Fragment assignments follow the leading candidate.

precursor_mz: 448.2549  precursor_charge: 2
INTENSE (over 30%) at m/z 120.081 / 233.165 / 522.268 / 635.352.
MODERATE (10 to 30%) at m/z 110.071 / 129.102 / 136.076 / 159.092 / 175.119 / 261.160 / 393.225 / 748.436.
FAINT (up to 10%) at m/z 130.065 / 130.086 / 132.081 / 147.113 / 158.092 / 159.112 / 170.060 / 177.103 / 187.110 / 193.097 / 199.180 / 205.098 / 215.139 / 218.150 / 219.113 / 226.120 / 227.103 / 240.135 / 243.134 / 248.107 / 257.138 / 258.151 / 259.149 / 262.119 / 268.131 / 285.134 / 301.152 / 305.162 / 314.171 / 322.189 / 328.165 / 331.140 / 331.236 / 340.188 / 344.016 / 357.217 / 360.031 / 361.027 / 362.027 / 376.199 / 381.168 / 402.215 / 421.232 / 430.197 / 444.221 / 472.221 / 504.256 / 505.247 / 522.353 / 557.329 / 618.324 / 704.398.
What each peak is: 120.081 [F immonium], 158.092 [y1-NH3], 175.119 [y1], 215.139 [int. IE-CO], 219.113 [int. AF], 233.165 [a2], 243.134 [int. IE], 261.160 [b2], 305.162 [y2-NH3], 314.171 [int. IEA], 322.189 [y2], 376.199 [y3-NH3], 393.225 [y3], 504.256 [y4-H2O], 505.247 [y4-NH3], 522.268 [y4], 618.324 [y5-NH3], 635.352 [y5], 748.436 [y6]
Call: FLIEAFR
How sure: firm
Other candidates: none in contention
PTMs: none
Formula: C44H66N10O10
Monoisotopic mass: 894.4963 Da
Mass error: -1.2 ppm
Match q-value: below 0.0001
Protein match: Small ribosomal subunit protein mS26 (PET123, P17558)
Location: 106-112
Species: Saccharomyces cerevisiae
Neutral mass: 894.495 Da

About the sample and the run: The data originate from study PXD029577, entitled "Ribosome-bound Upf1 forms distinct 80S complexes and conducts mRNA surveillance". The sample under study is from Saccharomyces cerevisiae. The proteins had been digested by trypsin.